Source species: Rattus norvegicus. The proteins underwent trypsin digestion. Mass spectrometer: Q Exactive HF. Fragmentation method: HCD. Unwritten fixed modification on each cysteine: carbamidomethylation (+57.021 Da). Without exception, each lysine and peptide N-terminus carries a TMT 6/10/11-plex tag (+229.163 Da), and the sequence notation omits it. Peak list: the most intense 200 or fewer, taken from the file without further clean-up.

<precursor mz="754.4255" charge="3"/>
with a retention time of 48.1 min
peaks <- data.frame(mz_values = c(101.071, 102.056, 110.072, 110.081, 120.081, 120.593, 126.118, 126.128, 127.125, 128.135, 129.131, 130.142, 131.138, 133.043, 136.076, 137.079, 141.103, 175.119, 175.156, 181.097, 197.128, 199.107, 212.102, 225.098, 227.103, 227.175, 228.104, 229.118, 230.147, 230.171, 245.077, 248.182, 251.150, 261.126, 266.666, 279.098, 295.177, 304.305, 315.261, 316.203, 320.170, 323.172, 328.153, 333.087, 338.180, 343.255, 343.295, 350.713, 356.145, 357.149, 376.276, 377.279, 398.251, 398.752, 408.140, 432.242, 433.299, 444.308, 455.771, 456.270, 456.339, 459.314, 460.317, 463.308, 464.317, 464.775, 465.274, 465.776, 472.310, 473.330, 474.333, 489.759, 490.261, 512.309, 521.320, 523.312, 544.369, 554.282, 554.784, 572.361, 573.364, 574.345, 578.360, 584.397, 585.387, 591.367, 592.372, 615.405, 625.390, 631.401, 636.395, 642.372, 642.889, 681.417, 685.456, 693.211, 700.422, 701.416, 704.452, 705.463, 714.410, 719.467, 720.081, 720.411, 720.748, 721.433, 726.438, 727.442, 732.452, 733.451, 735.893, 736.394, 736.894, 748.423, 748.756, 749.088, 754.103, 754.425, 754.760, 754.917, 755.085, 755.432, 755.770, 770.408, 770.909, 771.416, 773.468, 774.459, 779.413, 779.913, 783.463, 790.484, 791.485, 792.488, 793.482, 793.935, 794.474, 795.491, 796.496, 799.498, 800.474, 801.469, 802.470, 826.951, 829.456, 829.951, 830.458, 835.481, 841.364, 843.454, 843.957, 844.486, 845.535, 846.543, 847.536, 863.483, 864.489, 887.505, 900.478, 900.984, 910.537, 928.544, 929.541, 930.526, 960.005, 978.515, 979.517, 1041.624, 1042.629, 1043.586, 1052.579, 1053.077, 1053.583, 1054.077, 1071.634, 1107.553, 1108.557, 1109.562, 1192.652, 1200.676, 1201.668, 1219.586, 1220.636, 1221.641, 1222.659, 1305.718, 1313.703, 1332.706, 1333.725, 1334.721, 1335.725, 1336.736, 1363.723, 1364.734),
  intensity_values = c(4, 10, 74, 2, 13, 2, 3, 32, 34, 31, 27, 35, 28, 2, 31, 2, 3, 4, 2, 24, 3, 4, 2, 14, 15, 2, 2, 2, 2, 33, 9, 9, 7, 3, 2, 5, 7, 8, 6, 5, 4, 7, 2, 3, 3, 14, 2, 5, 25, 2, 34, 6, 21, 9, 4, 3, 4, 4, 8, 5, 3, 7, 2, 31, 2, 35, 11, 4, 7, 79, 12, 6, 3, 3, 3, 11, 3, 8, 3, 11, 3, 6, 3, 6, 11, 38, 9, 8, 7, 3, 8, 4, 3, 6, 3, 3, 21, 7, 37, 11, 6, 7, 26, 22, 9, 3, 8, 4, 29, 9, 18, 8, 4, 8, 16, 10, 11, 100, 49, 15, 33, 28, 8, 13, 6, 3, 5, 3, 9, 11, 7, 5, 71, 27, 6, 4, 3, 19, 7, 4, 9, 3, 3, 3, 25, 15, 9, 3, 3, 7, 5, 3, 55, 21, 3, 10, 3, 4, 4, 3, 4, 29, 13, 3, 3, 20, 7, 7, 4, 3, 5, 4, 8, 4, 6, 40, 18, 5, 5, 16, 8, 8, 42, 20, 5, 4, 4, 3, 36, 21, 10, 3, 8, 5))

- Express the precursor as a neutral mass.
  Neutral mass: 2260.255 Da; formula: (m/z − 1.00728) × 3.

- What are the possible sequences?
  #1 LTQQYN[Deamidated]ELLHSLQSK	0.99

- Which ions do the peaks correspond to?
  imm. Q = 101.07, imm. E = 102.06, imm. H = 110.07, reporter ion = 126.12, reporter ion = 126.13, reporter ion = 127.13, reporter ion = 128.14, reporter ion = 129.13, reporter ion = 130.14, reporter ion = 131.14, imm. Y = 136.08, imm. Y M+1 = 137.08, HS internal = 225.10, LL internal = 227.18, tag ion = 230.17, N[Deamidated]E internal = 245.08, LH internal = 251.15, YN[Deamidated] internal = 279.10, a1 = 315.26, LHS-18 internal = 320.17, LHS internal = 338.18, b1 = 343.26, y1 = 376.28, y1 M+1 = 377.28, YN[Deamidated]E internal = 408.14, b2 = 444.31, y6-18^2 = 455.77, y6-18^2 M+1 = 456.27, y2 = 463.31, y6^2 = 464.78, y6^2 M+1 = 465.27, y6^2 M+2 = 465.78, y7-18^2 = 512.31, y7^2 = 521.32, a3 = 544.37, b3 = 572.36, b3 M+1 = 573.36, y3-17 = 574.35, y3 = 591.37, y3 M+1 = 592.37, b4 = 700.42, y4 = 704.45, b10^2 = 735.89, b10^2 M+1 = 736.39, b10^2 M+2 = 736.89, p-18^3 = 748.42, p-18^3 M+1 = 748.76, p-18^3 M+2 = 749.09, p^3 = 754.43, p^3 M+1 = 754.76, b11-18^2 = 770.41, b11-18^2 M+1 = 770.91, b11-18^2 M+2 = 771.42, y5-18 = 773.47, y5-17 = 774.46, b11^2 = 779.41, b11^2 M+1 = 779.91, y5 = 791.49, y5 M+1 = 792.49, b12-18^2 = 826.95, b5 = 863.48, b5 M+1 = 864.49, y13-18^2 = 900.48, y13-18^2 M+1 = 900.98, y6-18 = 910.54, y6 = 928.54, y6 M+1 = 929.54, y14^2 = 960.01, b6 = 978.52, b6 M+1 = 979.52, y7 = 1041.62, y7 M+1 = 1042.63, b7 = 1107.55, b7 M+1 = 1108.56, b7 M+2 = 1109.56, b8 = 1220.64, b8 M+1 = 1221.64, b9 = 1333.73, b9 M+1 = 1334.72, b9 M+2 = 1335.73, b9 M+3 = 1336.74